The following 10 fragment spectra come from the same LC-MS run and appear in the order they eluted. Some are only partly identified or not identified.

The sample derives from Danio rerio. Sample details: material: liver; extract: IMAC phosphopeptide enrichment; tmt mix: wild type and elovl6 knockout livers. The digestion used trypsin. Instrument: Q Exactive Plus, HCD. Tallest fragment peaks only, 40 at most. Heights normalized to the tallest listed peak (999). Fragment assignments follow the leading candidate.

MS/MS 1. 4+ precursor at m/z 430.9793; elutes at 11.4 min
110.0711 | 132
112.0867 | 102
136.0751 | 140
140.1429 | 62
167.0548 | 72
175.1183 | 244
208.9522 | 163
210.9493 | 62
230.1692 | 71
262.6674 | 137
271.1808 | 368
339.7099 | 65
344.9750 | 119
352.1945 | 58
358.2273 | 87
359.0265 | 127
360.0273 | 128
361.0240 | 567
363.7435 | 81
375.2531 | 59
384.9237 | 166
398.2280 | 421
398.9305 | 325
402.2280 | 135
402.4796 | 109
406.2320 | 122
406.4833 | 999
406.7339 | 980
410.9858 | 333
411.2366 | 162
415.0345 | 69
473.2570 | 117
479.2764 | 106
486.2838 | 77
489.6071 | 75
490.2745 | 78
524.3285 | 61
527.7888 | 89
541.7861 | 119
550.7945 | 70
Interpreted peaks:
Imm-H: 110.07
Imm-R-NH3: 112.09
Imm-Y: 136.08
y1: 175.12
tag ion: 230.17
y4-NH3²⁺: 262.67
y4²⁺: 271.18
y5²⁺: 339.71
b1: 358.23
precursor-H3PO4⁴⁺: 406.48
precursor-H3PO4⁴⁺ M+1: 406.73
b6-H3PO4²⁺: 473.26
b2: 486.28
y4-NH3: 524.33
b7-H3PO4²⁺: 541.79
Peptide: (tmt)-QQYGRT(ph)HPLRR - 80%; or (tmt)-QQY(ph)GRTHPLRR - 20%

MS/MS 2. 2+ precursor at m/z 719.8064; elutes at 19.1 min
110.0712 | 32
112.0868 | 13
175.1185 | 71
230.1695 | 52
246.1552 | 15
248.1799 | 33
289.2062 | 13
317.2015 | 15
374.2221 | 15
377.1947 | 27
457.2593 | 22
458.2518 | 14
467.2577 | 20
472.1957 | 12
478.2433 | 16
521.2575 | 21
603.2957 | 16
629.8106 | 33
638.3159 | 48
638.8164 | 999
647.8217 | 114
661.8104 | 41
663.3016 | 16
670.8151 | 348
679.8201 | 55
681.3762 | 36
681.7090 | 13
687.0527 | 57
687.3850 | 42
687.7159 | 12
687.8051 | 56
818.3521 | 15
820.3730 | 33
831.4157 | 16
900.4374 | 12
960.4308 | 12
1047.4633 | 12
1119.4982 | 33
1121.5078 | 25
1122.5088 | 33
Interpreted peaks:
Imm-R-NH3: 112.09
y1: 175.12
tag ion: 230.17
y2: 246.16
a1: 289.21
b1: 317.20
b2: 374.22
y3: 377.19
b3-CH4SO: 457.26
b3: 521.26
precursor-H3PO4²⁺: 670.82
precursor-CH4SO²⁺: 687.81
y7-H3PO4: 820.37
b6-CH4SO: 831.42
Peptide: (tmt)-SGM(ox)PYNS(ph)MAR - 95%
Modified residues: a TMT 6/10/11-plex tag on the N-terminus, oxidation on M3 and phosphorylation on S7

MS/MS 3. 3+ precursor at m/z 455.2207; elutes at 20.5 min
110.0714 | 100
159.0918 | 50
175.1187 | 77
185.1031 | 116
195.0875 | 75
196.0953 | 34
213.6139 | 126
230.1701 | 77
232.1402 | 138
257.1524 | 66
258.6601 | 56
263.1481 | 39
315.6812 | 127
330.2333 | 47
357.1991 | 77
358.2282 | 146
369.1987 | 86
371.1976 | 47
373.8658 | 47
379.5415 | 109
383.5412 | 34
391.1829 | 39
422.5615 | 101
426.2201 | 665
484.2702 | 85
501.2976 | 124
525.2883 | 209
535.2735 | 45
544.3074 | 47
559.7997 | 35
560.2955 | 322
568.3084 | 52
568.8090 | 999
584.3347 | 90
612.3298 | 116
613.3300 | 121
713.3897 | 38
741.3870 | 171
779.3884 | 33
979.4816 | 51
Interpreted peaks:
Imm-H: 110.07
Imm-W: 159.09
y1: 175.12
y3²⁺: 185.10
GH internal: 195.09
y4²⁺: 213.61
tag ion: 230.17
y2: 232.14
y5²⁺: 263.15
a1: 330.23
b1: 358.23
y3: 369.20
precursor-H3PO4³⁺: 422.56
y4: 426.22
y5: 525.29
b2: 544.31
b3-H3PO4: 613.33
b4-H3PO4: 741.39
Peptide: (tmt)-QWS(ph)QVGHGR - 99%
Modified residues: a TMT 6/10/11-plex tag on the N-terminus and phosphorylation on S3

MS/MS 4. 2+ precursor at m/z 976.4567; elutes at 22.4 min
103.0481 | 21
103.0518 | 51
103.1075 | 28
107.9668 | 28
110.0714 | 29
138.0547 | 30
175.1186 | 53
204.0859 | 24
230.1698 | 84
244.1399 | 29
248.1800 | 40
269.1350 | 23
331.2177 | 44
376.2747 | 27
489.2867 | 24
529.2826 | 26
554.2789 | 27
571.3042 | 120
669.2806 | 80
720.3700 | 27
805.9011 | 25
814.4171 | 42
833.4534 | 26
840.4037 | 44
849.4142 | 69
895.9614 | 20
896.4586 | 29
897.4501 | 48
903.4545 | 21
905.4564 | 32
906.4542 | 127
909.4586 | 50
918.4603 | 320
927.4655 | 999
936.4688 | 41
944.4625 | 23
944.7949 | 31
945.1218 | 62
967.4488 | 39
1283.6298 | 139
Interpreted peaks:
y1: 175.12
tag ion: 230.17
y2-H3PO4: 244.14
b1: 331.22
b3: 489.29
y5-H3PO4: 571.30
y5: 669.28
b6: 720.37
b14²⁺: 805.90
b7: 833.45
b15-H3PO4²⁺: 840.40
precursor-H3PO4²⁺: 927.47
precursor-H2O²⁺: 967.45
b11: 1283.63
Peptide: (tmt)-TASGSSITSFDGNRS(ph)R - 90%
Modified residues: a TMT 6/10/11-plex tag on the N-terminus and phosphorylation on S15

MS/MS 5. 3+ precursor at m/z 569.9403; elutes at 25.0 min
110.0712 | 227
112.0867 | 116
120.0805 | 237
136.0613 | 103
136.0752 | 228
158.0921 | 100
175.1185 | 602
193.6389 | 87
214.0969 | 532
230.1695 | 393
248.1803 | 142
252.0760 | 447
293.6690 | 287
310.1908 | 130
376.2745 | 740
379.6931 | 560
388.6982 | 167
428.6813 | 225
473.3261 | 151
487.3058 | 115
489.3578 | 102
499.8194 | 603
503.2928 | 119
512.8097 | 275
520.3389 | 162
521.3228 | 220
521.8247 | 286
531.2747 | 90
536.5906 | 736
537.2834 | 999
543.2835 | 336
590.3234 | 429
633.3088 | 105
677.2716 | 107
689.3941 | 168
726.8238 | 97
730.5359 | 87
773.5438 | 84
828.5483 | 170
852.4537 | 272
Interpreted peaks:
Imm-R-NH3: 112.09
Imm-Y: 136.08
y1-NH3: 158.09
y1: 175.12
b1²⁺: 193.64
tag ion: 230.17
b3-H3PO4²⁺: 293.67
b5-H3PO4²⁺: 379.69
b5²⁺: 428.68
y5: 503.29
precursor-H3PO4³⁺: 537.28
y6: 590.32
b10-H3PO4²⁺: 633.31
y7: 689.39
y8: 852.45
Peptide: (tmt)-RMS(ph)GDYVSSAAVR - 99%
Modified residues: a TMT 6/10/11-plex tag on the N-terminus and phosphorylation on S3

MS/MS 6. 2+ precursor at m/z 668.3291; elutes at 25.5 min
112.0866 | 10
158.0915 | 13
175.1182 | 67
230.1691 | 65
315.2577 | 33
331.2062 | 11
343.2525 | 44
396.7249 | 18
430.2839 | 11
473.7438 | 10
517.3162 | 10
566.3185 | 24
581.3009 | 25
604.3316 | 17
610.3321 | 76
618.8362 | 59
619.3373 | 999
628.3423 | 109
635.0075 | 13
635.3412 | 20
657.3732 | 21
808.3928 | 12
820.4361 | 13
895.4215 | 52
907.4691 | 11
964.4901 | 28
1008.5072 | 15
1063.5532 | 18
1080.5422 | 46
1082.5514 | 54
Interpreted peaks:
Imm-R-NH3: 112.09
y1-NH3: 158.09
y1: 175.12
tag ion: 230.17
a1: 315.26
y3: 331.21
b1: 343.25
b2: 430.28
b3: 517.32
y5: 581.30
precursor-H3PO4²⁺: 619.34
b5-H3PO4: 657.37
y8-H3PO4: 808.39
b6-H3PO4: 820.44
y9-H3PO4: 895.42
b7-H3PO4: 907.47
b8-H3PO4: 964.49
b9-H3PO4: 1063.55
Peptide: (tmt)-ISSAS(ph)YSGVR - 95%
Modified residues: a TMT 6/10/11-plex tag on the N-terminus and phosphorylation on S5

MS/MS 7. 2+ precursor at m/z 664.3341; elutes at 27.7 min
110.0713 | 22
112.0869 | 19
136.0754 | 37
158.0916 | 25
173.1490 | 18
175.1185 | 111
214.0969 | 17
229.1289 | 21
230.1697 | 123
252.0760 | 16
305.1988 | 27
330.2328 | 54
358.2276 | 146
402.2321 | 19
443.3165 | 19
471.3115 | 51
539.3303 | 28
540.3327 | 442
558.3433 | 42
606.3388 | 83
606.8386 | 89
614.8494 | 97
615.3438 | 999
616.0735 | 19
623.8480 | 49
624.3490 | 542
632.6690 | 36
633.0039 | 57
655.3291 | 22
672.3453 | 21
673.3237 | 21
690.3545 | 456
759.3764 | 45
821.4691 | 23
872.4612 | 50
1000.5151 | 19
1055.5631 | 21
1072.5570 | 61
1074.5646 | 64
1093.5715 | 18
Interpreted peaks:
Imm-R-NH3: 112.09
Imm-Y: 136.08
y1-NH3: 158.09
y1: 175.12
y2-NH3: 229.13
tag ion: 230.17
a1: 330.23
b1: 358.23
a2: 443.32
b2: 471.31
b3-H3PO4: 540.33
precursor-H3PO4²⁺: 615.34
precursor-H2O²⁺: 655.33
y6-H2O: 672.35
y6-NH3: 673.32
y6: 690.35
y7-H3PO4: 759.38
b6-H3PO4: 821.47
y8-H3PO4: 872.46
b8-H3PO4: 1055.56
Peptide: (tmt)-QIS(ph)PPSYAR - 99%
Modified residues: a TMT 6/10/11-plex tag on the N-terminus and phosphorylation on S3

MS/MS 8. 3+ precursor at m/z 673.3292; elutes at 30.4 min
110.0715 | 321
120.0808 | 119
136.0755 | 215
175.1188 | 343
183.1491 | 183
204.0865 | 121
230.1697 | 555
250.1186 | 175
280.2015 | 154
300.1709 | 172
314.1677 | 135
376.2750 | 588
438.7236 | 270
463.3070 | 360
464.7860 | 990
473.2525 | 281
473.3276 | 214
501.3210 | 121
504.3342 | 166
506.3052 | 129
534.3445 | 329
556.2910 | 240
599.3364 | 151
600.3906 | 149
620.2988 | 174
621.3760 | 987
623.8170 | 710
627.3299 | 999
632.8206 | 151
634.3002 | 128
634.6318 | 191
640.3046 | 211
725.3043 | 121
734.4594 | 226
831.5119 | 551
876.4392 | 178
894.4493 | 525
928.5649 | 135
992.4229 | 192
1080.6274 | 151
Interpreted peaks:
tag ion: 230.17
y1: 376.28
y2: 463.31
y7²⁺: 464.79
y8-H3PO4²⁺: 506.31
y3: 534.34
b4-H3PO4: 556.29
y4: 621.38
b5-H3PO4: 627.33
b5: 725.30
y5: 734.46
y6: 831.51
y7: 928.56
b8-H3PO4: 992.42
Peptide: (tmt)-GEAS(ph)APST(ph)PPISASK(tmt) - 75%; or (tmt)-GEAS(ph)APS(ph)TPPISASK(tmt) - 25%

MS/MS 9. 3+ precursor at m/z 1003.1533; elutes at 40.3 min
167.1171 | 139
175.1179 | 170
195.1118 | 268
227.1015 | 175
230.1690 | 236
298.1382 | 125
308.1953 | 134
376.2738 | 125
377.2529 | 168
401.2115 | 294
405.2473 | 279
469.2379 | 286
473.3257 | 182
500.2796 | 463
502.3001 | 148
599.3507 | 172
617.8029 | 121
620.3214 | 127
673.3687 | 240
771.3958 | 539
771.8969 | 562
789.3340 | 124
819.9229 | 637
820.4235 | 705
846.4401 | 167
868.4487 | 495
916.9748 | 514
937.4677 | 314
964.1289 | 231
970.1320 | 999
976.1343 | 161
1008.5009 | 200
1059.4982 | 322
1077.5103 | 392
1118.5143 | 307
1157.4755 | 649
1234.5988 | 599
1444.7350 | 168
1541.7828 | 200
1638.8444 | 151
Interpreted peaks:
PP-CO internal: 167.12
y1: 175.12
PP internal: 195.11
PE internal: 227.10
tag ion: 230.17
PEA internal: 298.14
PPI internal: 308.20
y3: 401.21
PPPI internal: 405.25
y8²⁺: 469.24
y4: 500.28
PPPPI internal: 502.30
PPPPPI internal: 599.35
y11²⁺: 617.80
b4-H3PO4: 620.32
y14²⁺: 771.40
y14²⁺ M+1: 771.90
b5: 789.33
y15²⁺: 819.92
y15²⁺ M+1: 820.42
y16²⁺: 868.45
y17²⁺: 916.97
y8: 937.47
y9: 1008.50
b9-H3PO4: 1077.51
b9-H2O: 1157.48
y11: 1234.60
y13: 1444.74
y14: 1541.78
y15: 1638.84
Peptide: (tmt)-S(ph)SSFANQGSPPPPPIPEAPPQDVPER - 45%; or (tmt)-SSS(ph)FANQGSPPPPPIPEAPPQDVPER - 35%; or (tmt)-SS(ph)SFANQGSPPPPPIPEAPPQDVPER - 20%

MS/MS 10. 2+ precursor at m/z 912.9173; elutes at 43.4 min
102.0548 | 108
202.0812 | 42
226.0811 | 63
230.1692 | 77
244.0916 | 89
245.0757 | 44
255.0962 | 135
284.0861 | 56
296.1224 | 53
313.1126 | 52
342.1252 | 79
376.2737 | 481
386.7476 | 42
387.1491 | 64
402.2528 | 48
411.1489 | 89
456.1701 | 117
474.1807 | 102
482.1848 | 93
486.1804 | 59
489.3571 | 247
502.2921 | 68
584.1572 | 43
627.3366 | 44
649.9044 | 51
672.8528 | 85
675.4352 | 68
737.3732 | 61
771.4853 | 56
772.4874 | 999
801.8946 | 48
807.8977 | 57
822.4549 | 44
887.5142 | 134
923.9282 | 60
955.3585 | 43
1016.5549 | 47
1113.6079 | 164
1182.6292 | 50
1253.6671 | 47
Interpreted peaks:
Imm-E: 102.05
NS internal: 202.08
EN-H2O internal: 226.08
tag ion: 230.17
EN internal: 244.09
ED internal: 245.08
b2-H2O: 255.10
PED internal: 342.13
y1: 376.27
b3: 387.15
b4-H2O: 456.17
b4: 474.18
y2: 489.36
y9-H3PO4²⁺: 627.34
y3: 675.44
y4: 772.49
y5: 887.51
b9-H3PO4: 955.36
y6: 1016.55
y7: 1113.61
y8-H3PO4: 1182.63
y9-H3PO4: 1253.67
Peptide: (ac)-TENSAS(ph)PEDPWLK(tmt) - 99%
Modified residues: acetylation on the N-terminus, phosphorylation on S6 and a TMT 6/10/11-plex tag on K13